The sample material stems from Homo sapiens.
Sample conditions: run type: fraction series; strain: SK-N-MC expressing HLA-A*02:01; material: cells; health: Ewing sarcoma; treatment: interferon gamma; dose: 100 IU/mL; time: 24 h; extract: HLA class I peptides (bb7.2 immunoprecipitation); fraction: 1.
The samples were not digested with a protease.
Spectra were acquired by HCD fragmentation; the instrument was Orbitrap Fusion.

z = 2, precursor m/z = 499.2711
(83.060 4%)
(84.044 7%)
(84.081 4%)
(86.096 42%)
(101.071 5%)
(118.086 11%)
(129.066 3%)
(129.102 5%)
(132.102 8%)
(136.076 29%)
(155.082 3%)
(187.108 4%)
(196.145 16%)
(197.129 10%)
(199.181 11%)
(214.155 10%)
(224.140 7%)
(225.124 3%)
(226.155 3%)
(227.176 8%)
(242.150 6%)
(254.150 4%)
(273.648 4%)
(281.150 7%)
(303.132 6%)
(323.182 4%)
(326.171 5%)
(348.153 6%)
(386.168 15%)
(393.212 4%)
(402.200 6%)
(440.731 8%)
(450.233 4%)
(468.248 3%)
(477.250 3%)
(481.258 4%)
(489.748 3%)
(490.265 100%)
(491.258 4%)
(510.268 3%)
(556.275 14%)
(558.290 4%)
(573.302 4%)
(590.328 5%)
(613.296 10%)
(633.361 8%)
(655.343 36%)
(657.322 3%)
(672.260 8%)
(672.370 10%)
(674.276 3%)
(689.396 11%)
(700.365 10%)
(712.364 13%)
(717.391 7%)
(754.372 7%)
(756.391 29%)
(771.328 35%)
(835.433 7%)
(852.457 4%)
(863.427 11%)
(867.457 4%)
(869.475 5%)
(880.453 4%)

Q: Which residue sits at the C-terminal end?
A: V, valine.

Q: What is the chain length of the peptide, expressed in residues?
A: It contains 9 residues.

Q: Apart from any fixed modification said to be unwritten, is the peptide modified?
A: No, there is none to report.

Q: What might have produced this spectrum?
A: QLTFGIGYV
Conf.: 0.99
Lower-ranked matches: none found

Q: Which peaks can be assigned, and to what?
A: Q-NH3 immonium (84.044) | L/I immonium (86.096) | a1+ (101.071) | y1+ (118.086) | Y immonium (136.076) | a2+ (214.155) | b2-H2O+ (224.140) | b2-NH3+ (225.124) | b2+ (242.150) | y2+ (281.150) | b3-NH3+ (326.171) | b4+ (490.265) | y6+ (655.343) | a7+ (689.396) | b7-NH3+ (700.365) | b7+ (717.391) | y7+ (756.391) | a8+ (852.457) | b8-NH3+ (863.427) | y8+ (869.475) | b8+ (880.453)

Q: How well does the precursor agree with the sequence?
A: By calculation the m/z is 499.2713, which means an error of -0.4 ppm.

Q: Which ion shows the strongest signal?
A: Peak m/z 490.265 -> b4+: the first 4 residues (QLTF), charge 1+.

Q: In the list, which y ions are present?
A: y1, y2, y6, y7 and y8.